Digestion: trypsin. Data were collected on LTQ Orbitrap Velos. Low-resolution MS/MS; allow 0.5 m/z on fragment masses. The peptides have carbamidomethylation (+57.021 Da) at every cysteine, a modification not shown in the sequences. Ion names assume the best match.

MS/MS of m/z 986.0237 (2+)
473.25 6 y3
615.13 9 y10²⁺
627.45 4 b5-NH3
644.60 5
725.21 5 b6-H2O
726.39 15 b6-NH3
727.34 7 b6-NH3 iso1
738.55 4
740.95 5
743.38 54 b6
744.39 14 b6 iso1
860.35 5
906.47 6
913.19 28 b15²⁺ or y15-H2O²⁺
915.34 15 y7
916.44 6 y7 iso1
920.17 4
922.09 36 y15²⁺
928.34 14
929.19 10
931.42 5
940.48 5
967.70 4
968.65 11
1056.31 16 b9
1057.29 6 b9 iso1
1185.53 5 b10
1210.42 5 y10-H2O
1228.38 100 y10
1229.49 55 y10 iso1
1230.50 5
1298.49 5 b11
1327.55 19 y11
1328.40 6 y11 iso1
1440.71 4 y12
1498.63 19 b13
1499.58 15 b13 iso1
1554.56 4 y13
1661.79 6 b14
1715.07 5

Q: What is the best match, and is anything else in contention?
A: KKCNLVPTDEITVYYK
Conf.: 0.99

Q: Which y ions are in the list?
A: y3, y7, y10, y11, y12, y13 and y15.

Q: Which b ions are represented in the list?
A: b6, b9, b10, b11, b13 and b14.

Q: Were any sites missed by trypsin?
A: Cleavage did not occur after K1 and K2; the total is 2.

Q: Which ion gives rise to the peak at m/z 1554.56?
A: m/z 1554.56 is labelled y13, which refers to the last 13 residues (NLVPTDEITVYYK), charge 1+.